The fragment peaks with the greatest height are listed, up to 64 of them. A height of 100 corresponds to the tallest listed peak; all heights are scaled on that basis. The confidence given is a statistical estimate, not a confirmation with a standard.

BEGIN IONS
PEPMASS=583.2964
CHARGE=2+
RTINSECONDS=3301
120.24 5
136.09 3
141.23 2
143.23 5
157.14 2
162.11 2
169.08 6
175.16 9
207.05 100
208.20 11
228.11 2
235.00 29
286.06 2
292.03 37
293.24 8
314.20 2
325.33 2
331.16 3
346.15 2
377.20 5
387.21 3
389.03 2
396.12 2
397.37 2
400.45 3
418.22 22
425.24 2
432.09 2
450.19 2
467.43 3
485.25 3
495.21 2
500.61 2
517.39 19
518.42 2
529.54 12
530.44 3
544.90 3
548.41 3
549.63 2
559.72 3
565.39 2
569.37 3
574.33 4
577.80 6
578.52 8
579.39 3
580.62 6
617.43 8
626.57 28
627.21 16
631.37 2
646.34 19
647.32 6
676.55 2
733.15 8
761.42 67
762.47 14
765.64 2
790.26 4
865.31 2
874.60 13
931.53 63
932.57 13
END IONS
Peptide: SFGIDEVSGVR (0.99)
Chemical formula: C50H80N14O18; Error: +0.6 ppm; Share of listed intensity explained: 69%; Cleavages seen: 8 of 10; Protein match: Phosphoribosylformylglycinamidine synthase subunit PurS (purS, B7KY33); Stretches of unproven order: S1-F2, G9-V10
Fragment ions: 175.16 is y1; 331.16 is y3; 418.22 is y4; 517.39 is y5; 646.34 is y6; 761.42 is y7; 874.60 is y8; 931.53 is y9; 235.00 is b2; 292.03 is b3; 157.14 is y1-H2O; 314.20 is y3-NH3; 387.21 is b4-H2O; 631.37 is b6-H2O; 207.05 is a2; 377.20 is a4; 574.33 is p-H2O++; 120.24 is imm F; 518.42 is y5 isotope; 647.32 is y6 isotope; 762.47 is y7 isotope; 932.57 is y9 isotope

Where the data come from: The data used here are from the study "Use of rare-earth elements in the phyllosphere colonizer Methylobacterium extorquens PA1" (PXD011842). The sample was obtained from Methylorubrum extorquens PA1. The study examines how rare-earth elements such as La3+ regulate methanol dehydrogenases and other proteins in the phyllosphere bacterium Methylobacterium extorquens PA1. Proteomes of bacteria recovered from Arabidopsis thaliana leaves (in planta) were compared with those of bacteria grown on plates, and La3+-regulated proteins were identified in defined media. Conditions of this sample: strain: PA1; material: bacterial cells; setting: in planta (Arabidopsis thaliana phyllosphere). The protease here was trypsin. Instrument: Orbitrap Fusion, HCD. Fragments were measured at unit resolution, so match them within 0.5 m/z.